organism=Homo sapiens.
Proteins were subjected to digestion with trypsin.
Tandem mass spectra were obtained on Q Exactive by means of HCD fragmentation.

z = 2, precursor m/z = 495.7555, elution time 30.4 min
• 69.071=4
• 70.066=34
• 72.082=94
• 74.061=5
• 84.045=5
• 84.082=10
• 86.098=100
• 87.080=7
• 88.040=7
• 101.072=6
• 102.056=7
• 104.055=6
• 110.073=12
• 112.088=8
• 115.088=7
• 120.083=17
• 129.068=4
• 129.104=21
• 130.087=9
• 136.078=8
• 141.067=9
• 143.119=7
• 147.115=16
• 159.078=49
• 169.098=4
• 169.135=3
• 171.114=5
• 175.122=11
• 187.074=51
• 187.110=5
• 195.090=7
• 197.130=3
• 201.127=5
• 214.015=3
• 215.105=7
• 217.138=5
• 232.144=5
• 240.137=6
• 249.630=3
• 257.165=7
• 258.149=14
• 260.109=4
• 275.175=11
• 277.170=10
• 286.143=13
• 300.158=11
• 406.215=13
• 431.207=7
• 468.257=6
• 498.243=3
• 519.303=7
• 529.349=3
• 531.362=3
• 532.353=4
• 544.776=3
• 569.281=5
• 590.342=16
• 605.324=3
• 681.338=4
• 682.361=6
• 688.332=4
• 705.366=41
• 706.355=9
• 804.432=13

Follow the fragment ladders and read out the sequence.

The 2+ precursor at m/z 495.7555 corresponds to a neutral mass of 989.496 Da.

The y series goes from the C-terminus, and its starting value is water plus a proton (19.018):
y1 147.115: +128.097 = K
y2 275.175: +128.060 = Q
y3 406.215: +131.040 = M
y4 519.303: +113.088 = L/I
y5 590.342: +71.039 = A
y6 705.366: +115.024 = D
y7 804.432: +99.066 = V
Intact peptide (MH+) less the final y ion: 186.07 = a gap, perhaps W, or A + D, or E + G

With a proton (1.007) as the starting point, the b ladder from the N-terminus reads:
b? 187.074: +186.067 = a gap, perhaps W, or A + D, or E + G
b? 286.143: +99.069 = V

Together the steps give {186.067}VDALMQK, with each open stretch written as its mass. Each L may be isoleucine.

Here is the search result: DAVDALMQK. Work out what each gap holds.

DA weighs 186.064, for the gap of 186.067.
Total: 989.485 Da calculated, 989.496 Da from the precursor.

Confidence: confident
Annotated peaks: 147.115: y1, 275.175: y2, 406.215: y3, 519.303: y4, 590.342: y5, 705.366: y6, 804.432: y7, 187.074: b2, 286.143: b3, 129.104: y1-H2O, 130.087: y1-NH3, 257.165: y2-H2O, 88.040: a1, 159.078: a2, 258.149: a3, 143.119: AV-CO internal, 171.114: AV internal, 187.110: VD-CO internal, 215.105: VD internal, 260.109: MQ internal, 300.158: DAL internal, 72.082: immonium V, 84.045: immonium Q-NH3, 84.082: immonium K-NH3, 86.098: immonium L/I, 101.072: immonium Q, 104.055: immonium M